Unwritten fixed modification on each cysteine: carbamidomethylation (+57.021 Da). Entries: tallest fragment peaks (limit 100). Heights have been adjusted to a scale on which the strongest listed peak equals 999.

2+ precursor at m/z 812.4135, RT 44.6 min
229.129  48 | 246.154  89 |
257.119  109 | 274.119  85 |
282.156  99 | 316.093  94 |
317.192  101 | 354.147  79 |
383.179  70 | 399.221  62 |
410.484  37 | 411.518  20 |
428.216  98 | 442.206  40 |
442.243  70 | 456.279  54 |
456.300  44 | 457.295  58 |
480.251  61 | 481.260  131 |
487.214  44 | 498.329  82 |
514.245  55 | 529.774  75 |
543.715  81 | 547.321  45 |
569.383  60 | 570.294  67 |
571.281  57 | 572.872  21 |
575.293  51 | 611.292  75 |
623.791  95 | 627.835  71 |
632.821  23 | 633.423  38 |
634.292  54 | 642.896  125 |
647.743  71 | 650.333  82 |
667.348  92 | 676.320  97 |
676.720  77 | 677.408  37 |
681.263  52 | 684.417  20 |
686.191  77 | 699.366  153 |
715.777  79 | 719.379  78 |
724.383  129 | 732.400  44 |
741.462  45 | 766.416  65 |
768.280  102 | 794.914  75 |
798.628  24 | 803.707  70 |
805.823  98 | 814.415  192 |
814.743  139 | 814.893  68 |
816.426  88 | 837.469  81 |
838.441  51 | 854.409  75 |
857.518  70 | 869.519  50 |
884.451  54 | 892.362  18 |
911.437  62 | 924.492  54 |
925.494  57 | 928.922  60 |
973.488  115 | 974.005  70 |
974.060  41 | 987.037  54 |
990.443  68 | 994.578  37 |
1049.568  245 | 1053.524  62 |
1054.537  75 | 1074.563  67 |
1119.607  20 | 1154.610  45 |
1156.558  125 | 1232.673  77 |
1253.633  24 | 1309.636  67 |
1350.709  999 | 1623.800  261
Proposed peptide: WSPVTESLLMYAAR (very strong, 99%)
Modified residues: none
Calculated monoisotopic mass: 1622.8127 Da
Error: -0.1 ppm
Backbone bonds with an ion: 12 of 13
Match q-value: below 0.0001
Protein match: Thymidylate kinase (tmk, Q9RQJ9)
Taxon: Caulobacter vibrioides
Observed mass: 1622.812 Da
Peak annotations: 246.154 y(2) +AR, 317.192 y(3) +A, 480.251 y(4) +Y, 611.292 y(5) +M, 724.383 y(6) +L, 837.469 y(7) +L, 924.492 y(8) +S, 1053.524 y(9) +E, 1154.610 y(10) +T, 1253.633 y(11) +V, 1350.709 y(12) +P, 719.379 y(13)^2 +S, 274.119 b(2) +WS, 571.281 b(5) +PVT, 229.129 y(2)-NH3, 667.348 y(12)-NH3^2, 514.245 int(PVTES), 925.494 y(8) iso1

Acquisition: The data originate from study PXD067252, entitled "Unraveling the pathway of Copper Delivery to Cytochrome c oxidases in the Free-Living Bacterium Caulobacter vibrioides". This sample is of Caulobacter vibrioides NA1000 origin. The sample: strain: NA1000; material: whole cells. The digestion used trypsin. The data come from timsTOF Pro.